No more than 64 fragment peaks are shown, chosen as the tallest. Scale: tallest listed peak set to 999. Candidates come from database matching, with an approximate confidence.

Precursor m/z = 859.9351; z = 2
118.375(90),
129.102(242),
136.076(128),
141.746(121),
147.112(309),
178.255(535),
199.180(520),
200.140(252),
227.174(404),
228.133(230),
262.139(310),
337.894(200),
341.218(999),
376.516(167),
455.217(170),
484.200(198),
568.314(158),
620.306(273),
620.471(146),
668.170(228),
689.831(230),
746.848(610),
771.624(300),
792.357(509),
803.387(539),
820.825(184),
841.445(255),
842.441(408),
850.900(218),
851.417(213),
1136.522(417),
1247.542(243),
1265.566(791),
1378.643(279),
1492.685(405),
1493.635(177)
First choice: ILNIEESKGDLNMDK [99%]
Mods: none | Error: -0.0 ppm | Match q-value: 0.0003 | Precursor neutral mass: 1717.856 Da | Order taken from the database: E6-K8, G9-D10, L11-M13
Ions assigned: y(1)-H2O (129.10), y(1) (147.11), a(2) (199.18), LN-CO internal (200.14), b(2) (227.17), LN internal (228.13), y(2) (262.14), b(3) (341.22), y(5) (620.31), y(12)²⁺ (689.83), y(13)²⁺ (746.85), y(7) (792.36), y(14)²⁺ (803.39), parent-NH3²⁺ (851.42), y(10) (1136.52), y(11)-H2O (1247.54), y(11) (1265.57), y(12) (1378.64), y(13) (1492.69)

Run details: Sample conditions: organism: Saccharomyces cerevisiae. Proteolytic enzyme: trypsin. Fragmentation | HCD.